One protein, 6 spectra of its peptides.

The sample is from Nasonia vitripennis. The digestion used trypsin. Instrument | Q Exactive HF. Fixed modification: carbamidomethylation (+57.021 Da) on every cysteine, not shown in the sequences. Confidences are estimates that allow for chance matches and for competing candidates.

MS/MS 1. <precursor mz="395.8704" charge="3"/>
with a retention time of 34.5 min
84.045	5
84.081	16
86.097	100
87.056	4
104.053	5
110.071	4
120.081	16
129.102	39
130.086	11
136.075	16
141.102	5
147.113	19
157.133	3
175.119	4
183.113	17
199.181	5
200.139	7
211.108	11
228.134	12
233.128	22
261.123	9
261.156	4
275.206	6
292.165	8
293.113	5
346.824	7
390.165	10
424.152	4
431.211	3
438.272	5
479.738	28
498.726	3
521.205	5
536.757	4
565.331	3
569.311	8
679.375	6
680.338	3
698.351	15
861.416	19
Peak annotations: 86.097 = immonium L/I, 129.102 = y1-H2O, 479.738 = y7++, 233.128 = internal PY-CO, 861.416 = y6, 147.113 = y1, 136.075 = immonium Y, 84.081 = immonium K-NH3, 698.351 = y5, 228.134 = b2, 211.108 = b2-NH3, 130.086 = y1-NH3, 390.165 = internal PYE, 261.123 = internal PY, 569.311 = y4, 292.165 = internal YK, 200.139 = a2, 275.206 = y2, 438.272 = y3, 84.045 = immonium E-H2O, 521.205 = internal PYEM, 104.053 = immonium M, 293.113 = internal YE, 424.152 = internal YEM, 87.056 = immonium N, 536.757 = y8++, 680.338 = y5-H2O, 431.211 = y6++
Call: INPYEMYKK
Confidence: 0.99

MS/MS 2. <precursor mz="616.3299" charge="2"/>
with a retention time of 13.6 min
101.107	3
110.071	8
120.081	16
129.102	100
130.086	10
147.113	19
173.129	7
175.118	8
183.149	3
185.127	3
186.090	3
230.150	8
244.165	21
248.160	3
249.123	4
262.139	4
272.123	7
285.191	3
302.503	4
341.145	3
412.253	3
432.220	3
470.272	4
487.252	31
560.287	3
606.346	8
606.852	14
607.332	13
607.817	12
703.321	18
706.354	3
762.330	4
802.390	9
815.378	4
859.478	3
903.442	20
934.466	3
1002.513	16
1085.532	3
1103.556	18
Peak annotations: 129.102 = y1-H2O, 487.252 = y4, 903.442 = y8, 147.113 = y1, 1103.556 = y10, 703.321 = y6, 1002.513 = y9, 607.332 = p-H2O++, 607.817 = p-NH3++, 130.086 = y1-NH3, 802.390 = y7, 230.150 = b2, 262.139 = y2, 101.107 = a1, 341.145 = internal PQD, 1085.532 = b10, 412.253 = b4-H2O
Call: KTVTVSEPQDK
Confidence: 0.99

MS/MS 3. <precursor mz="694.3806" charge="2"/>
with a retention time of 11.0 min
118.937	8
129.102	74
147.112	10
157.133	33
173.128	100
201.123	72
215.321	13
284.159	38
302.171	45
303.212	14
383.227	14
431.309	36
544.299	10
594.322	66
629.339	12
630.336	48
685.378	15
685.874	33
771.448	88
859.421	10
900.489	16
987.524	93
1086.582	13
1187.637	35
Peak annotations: 173.128 = a2, 987.524 = y8, 771.448 = y6, 129.102 = y1-H2O, 201.123 = b2, 594.322 = y10++, 302.171 = b3, 284.159 = b3-H2O, 431.309 = y3, 1187.637 = y10, 685.874 = p-NH3++, 900.489 = y7, 685.378 = p-H2O++, 383.227 = b4-H2O, 303.212 = y2, 1086.582 = y9, 147.112 = y1
Call: TVTVSEPQDKRK
Confidence: 0.99

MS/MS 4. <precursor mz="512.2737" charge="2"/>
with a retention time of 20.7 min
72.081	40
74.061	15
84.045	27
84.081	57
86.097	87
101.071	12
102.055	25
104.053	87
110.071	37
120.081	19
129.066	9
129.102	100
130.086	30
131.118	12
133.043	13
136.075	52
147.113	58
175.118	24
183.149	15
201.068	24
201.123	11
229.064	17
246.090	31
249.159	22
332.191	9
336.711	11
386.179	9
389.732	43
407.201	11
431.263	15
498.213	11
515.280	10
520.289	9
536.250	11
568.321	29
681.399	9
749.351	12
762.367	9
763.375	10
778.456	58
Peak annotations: 129.102 = y1-H2O, 86.097 = immonium L/I, 104.053 = immonium M, 778.456 = y7, 147.113 = y1, 84.081 = immonium K-NH3, 389.732 = y7++, 72.081 = immonium V, 110.071 = immonium H, 246.090 = b2, 130.086 = y1-NH3, 568.321 = y5, 84.045 = immonium Q-NH3, 229.064 = b2-NH3, 431.263 = y4, 101.071 = immonium Q, 681.399 = y6, 332.191 = y3
Call: MNPIHVGQK
Confidence: 0.99

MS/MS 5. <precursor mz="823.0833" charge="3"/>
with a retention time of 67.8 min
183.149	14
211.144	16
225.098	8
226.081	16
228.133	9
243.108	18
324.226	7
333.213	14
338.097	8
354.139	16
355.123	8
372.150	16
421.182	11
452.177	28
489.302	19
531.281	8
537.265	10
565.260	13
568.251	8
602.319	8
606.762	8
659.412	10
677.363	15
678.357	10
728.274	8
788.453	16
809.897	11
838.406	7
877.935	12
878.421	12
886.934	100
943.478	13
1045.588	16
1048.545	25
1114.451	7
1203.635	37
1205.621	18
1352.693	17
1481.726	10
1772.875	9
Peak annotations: 886.934 = y17++, 452.177 = b4-NH3, 1048.545 = y20++, 489.302 = y5, 1205.621 = y12, 243.108 = b2, 1352.693 = y13, 211.144 = internal PL, 788.453 = y8, 1045.588 = y11, 354.139 = b3-H2O, 372.150 = b3, 226.081 = b2-NH3, 677.363 = b6-H2O, 333.213 = y3, 183.149 = internal PL-CO, 943.478 = y18++, 565.260 = b5-NH3, 878.421 = y17-NH3++, 877.935 = y17-H2O++, 809.897 = y15++, 421.182 = internal PGHE, 659.412 = y7, 1481.726 = y14, 1772.875 = y17, 228.133 = internal AVG, 568.251 = internal PGHEF, 225.098 = b2-H2O, 355.123 = b3-NH3, 838.406 = y16++, 324.226 = internal PLI
Call: QNEPLIPGHEFCGTVEAVGVSVK
Confidence: 0.99

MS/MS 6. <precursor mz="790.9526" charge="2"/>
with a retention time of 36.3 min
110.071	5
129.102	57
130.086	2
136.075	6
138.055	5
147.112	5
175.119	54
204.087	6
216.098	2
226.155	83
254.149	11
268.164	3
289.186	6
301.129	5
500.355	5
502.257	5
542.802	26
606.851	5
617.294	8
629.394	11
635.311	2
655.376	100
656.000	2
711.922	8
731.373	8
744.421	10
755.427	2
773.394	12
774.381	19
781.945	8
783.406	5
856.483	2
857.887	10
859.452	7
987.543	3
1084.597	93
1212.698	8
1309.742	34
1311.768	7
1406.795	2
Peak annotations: 655.376 = y11++, 1084.597 = y9, 226.155 = internal PK, 175.119 = y1, 1309.742 = y11, 542.802 = y9++, 254.149 = b3-H2O, 629.394 = y5, 744.421 = y6, 711.922 = y12++, 1212.698 = y10, 781.945 = p-H2O++, 859.452 = y7, 500.355 = y4, 606.851 = y10++, 987.543 = y8, 1406.795 = b13, 755.427 = y13++
Call: ASIPKPKDDEVLIR
Confidence: 0.99

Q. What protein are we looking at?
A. Enoyl reductase (ER) domain-containing protein (100120535, A0A7M7QYC9).

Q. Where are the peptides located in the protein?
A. ASIPKPKDDEVLIR (18-31), QNEPLIPGHEFCGTVEAVGVSVK (53-75), MNPIHVGQK (161-169), KTVTVSEPQDK (193-203), TVTVSEPQDKRK (194-205), INPYEMYKK (268-276).

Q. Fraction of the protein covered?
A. The coverage comes to 68 of 339 residues, or 20%.